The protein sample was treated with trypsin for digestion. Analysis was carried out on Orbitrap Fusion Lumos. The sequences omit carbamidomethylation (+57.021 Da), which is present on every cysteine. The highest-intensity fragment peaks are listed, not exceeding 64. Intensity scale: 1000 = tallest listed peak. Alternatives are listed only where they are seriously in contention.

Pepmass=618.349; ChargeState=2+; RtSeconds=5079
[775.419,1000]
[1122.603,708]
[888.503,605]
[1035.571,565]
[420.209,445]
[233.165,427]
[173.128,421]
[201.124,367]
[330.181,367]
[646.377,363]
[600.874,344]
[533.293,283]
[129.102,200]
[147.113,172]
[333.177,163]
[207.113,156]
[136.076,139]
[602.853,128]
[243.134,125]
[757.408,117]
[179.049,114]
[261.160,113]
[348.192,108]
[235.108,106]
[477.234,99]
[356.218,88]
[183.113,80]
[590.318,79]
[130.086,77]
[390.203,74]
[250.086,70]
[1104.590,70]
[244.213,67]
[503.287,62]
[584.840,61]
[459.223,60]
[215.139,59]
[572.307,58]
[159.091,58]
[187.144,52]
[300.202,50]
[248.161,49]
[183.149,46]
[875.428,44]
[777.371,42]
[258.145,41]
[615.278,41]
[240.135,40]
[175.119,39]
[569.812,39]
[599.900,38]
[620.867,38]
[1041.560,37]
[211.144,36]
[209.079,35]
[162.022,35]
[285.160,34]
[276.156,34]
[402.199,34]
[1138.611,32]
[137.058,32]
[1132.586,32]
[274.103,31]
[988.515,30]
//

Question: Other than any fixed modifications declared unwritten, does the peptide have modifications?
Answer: None.

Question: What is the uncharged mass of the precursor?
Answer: 1234.683 Da, the result of (m/z minus 1.00728) times 2.

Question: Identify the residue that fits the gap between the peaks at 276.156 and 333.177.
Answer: Peak-to-peak difference 57.021; matches glycine (G), residue mass 57.021.

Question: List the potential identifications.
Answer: ISFIELLSGEK (prob. 99%)

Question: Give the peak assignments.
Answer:
y1-18: 129.102
y1-17: 130.086
y1: 147.113
a2: 173.128
b2-18: 183.113
b2: 201.124
SF-28 internal: 207.113
IE-28 internal: 215.139
FI-28 internal: 233.165
SF internal: 235.108
IE internal: 243.134
y2-18: 258.145
FI internal: 261.160
SGE internal: 274.103
y2: 276.156
b3-18: 330.181
y3: 333.177
b3: 348.192
IEL internal: 356.218
FIE internal: 390.203
y4-18: 402.199
y4: 420.209
SFIE internal: 477.234
FIEL internal: 503.287
y5: 533.293
b5-18: 572.307
b5: 590.318
y6: 646.377
y7-18: 757.408
y7: 775.419
y8: 888.503
y9: 1035.571
y10-18: 1104.590
y10: 1122.603